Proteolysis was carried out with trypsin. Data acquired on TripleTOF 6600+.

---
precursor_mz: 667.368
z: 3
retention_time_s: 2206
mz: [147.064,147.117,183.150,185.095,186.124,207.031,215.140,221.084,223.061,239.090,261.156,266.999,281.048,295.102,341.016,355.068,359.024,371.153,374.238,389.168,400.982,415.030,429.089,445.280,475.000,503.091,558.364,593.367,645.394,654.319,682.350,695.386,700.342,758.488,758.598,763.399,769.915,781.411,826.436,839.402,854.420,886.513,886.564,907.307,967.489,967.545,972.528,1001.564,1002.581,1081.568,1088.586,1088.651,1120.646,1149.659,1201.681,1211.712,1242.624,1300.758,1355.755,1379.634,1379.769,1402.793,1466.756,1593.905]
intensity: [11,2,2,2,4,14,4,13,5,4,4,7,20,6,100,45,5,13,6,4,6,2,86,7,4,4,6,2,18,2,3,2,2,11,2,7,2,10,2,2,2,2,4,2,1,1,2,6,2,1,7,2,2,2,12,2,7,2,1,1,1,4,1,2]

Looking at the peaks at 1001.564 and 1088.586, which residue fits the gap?
Between the peaks lies a gap of 87.022, matching serine (S), for which the residue mass is 87.032.

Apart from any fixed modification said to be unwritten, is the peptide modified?
Nope.

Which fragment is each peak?
261.156: y2, 374.238: y3, 445.280: y4, 558.364: y5, 645.394: y6, 758.488: y7, 1001.564: y9, 1088.586: y10, 1201.681: y11, 1300.758: y12, 389.168: b4, 700.342: b7, 1242.624: b12, 1593.905: y15-H2O, 371.153: b4-H2O, 682.350: b7-H2O, 781.411: b8-H2O

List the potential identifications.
{"ETGTPITVLSDQLSLAINK": "99%"}

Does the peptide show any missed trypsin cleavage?
The peptide contains none.

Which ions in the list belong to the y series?
y2, y3, y4, y5, y6, y7, y9, y10, y11 and y12.

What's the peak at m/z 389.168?
The peak at m/z 389.168 comes from b4, that is, the first 4 residues (ETGT), charge 1+.